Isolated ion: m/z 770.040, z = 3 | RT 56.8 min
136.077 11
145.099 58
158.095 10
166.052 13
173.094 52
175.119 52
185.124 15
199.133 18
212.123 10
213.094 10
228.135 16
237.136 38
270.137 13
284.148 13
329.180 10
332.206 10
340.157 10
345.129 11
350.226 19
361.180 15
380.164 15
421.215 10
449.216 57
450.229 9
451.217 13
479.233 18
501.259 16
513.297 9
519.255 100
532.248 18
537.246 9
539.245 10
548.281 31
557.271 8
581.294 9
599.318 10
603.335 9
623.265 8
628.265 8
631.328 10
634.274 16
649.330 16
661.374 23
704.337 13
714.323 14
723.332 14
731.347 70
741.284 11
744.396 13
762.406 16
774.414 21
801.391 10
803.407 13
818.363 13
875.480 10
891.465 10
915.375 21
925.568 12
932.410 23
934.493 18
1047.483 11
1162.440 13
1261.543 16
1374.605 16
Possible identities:
1. TATPDVHVLIVDDNSPDGTGER, 90%
PTMs: none; Chemical formula: C96H154N28O38; Monoisotopic mass: 2307.0979 Da; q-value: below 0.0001; Protein: dolichyl-phosphate beta-D-mannosyltransferase (Cgl1478, Q8NQF7); Position in protein: 32-53
Matched peaks:
- 145.099: a2
- 158.095: y1-NH3
- 173.094: b2
- 175.119: y1
- 361.180: y3
- 449.216: int. PDVH
- 519.255: y5
- 548.281: int. PDVHV
- 634.274: y6
- 704.337: b7-H2O
- 803.407: b8-H2O
- 818.363: y8
- 915.375: y9-NH3
- 932.410: y9
- 934.493: b9
- 1162.440: y11
- 1261.543: y12
- 1374.605: y13

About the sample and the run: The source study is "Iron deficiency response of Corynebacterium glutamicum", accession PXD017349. This sample is of Corynebacterium glutamicum ATCC 13032 origin. Conditions of this sample: strain: ATCC 13032; genotype: wild type; material: cells; medium: glucose minimal medium; time: late exponential phase; treatment: regular iron; dose: 36 µM iron. Protease used: trypsin. Measured on TripleTOF 6600.